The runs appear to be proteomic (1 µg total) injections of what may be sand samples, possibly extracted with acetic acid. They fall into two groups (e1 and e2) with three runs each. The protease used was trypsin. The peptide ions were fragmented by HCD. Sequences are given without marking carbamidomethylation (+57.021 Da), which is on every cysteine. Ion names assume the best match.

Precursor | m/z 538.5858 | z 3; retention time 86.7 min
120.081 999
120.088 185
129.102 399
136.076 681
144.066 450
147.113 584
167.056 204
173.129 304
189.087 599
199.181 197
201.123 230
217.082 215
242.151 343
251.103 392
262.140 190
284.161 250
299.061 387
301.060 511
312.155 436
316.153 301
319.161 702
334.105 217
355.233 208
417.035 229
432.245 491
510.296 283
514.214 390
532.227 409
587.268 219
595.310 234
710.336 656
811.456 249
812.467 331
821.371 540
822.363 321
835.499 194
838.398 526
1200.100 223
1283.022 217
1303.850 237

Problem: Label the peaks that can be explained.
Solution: y1 +K = 147.11, y2 +D = 262.14, y3 +G = 319.16, y4 +L = 432.25, y5 +Y = 595.31, y6 +D = 710.34, y7 +Q = 838.40, b2 +DT = 217.08, b5 +ISD = 532.23, y1-H2O = 129.10, y7-NH3 = 821.37, b3-H2O = 312.16, b5-H2O = 514.21, a2 = 189.09, int. IS-CO = 173.13, int. IS = 201.12, int. IQ = 242.15, int. ISD = 316.15, int. SDM = 334.11, immonium Y = 136.08

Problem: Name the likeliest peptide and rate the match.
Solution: DTISDMIQDYLGDK [high, 99%]

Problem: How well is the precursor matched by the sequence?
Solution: Error +4.0 ppm vs. calculated m/z 538.5836.

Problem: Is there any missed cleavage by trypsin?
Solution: No missed sites.

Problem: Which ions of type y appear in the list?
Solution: y1, y2, y3, y4, y5, y6 and y7.